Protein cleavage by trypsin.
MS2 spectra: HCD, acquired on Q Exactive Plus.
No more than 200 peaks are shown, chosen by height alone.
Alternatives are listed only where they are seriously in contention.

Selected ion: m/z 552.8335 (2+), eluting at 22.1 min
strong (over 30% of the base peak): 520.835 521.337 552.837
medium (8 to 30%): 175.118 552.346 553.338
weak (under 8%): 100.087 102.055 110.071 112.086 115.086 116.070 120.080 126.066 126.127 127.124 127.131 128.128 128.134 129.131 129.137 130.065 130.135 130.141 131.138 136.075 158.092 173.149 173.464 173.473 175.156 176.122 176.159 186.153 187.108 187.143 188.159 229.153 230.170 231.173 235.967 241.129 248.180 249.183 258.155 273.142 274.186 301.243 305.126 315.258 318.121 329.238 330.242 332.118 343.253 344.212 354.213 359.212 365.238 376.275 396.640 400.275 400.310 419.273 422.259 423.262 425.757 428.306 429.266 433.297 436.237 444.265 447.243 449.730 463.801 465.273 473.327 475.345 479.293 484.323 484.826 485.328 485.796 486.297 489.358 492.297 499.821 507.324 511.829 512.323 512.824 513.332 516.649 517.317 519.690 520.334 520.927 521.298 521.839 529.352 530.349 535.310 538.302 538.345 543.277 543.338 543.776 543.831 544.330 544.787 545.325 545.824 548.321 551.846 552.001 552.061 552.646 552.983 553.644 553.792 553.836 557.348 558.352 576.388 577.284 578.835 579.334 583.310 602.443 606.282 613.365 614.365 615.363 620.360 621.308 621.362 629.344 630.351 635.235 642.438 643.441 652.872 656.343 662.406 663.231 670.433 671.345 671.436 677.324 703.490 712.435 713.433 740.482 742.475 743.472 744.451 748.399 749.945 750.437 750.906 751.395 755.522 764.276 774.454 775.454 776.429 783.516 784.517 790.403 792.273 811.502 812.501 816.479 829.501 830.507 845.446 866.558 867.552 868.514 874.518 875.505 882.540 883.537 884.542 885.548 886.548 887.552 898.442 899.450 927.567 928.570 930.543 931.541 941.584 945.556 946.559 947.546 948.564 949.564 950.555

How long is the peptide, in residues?
Residue count: 7.

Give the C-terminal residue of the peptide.
Residue: arginine (R).

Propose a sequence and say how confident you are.
  [TMT6plex]-VVEILM[Oxidation]R, probability 0.99

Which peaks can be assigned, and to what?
[(102.055, "Imm-E"), (112.086, "Imm-R-NH3"), (126.127, "tag reporter"), (127.124, "tag reporter"), (127.131, "tag reporter"), (128.128, "tag reporter"), (128.134, "tag reporter"), (129.131, "tag reporter"), (129.137, "tag reporter"), (130.135, "tag reporter"), (130.141, "tag reporter"), (131.138, "tag reporter"), (158.092, "y1-NH3"), (175.118, "y1"), (176.122, "y1 M+1"), (230.170, "tag ion"), (231.173, "tag ion M+1"), (258.155, "y2-CH4SO"), (301.243, "a1"), (305.126, "y2-NH3"), (329.238, "b1"), (330.242, "b1 M+1"), (400.310, "a2"), (428.306, "b2"), (484.323, "y4-CH4SO"), (485.328, "y4-CH4SO M+1"), (520.835, "prec-CH4SO^2+"), (521.337, "prec-CH4SO^2+ M+1"), (521.839, "prec-CH4SO^2+ M+2"), (529.352, "a3"), (543.831, "prec-H2O^2+"), (544.330, "prec-H2O^2+ M+1"), (548.321, "y4"), (552.837, "prec^2+"), (553.338, "prec^2+ M+1"), (553.836, "prec^2+ M+2"), (557.348, "b3"), (558.352, "b3 M+1"), (613.365, "y5-CH4SO"), (614.365, "y5-CH4SO M+1"), (642.438, "a4"), (643.441, "a4 M+1"), (670.433, "b4"), (671.436, "b4 M+1"), (712.435, "y6-CH4SO"), (713.433, "y6-CH4SO M+1"), (755.522, "a5"), (776.429, "y6"), (783.516, "b5"), (784.517, "b5 M+1"), (866.558, "b6-CH4SO"), (930.543, "b6"), (931.541, "b6 M+1")]

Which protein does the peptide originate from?
aldehyde dehydrogenase (NAD(+)) (CTHT_0012800, G0S195, Chaetomium thermophilum), residues 341 to 347.

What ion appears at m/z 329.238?
The signal at m/z 329.238 is annotated b1: the first residue (V), charge 1+.

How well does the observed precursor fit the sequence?
The calculated value is m/z 552.8361, and the resulting error is -4.6 ppm.

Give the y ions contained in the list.
y1, y4 and y6.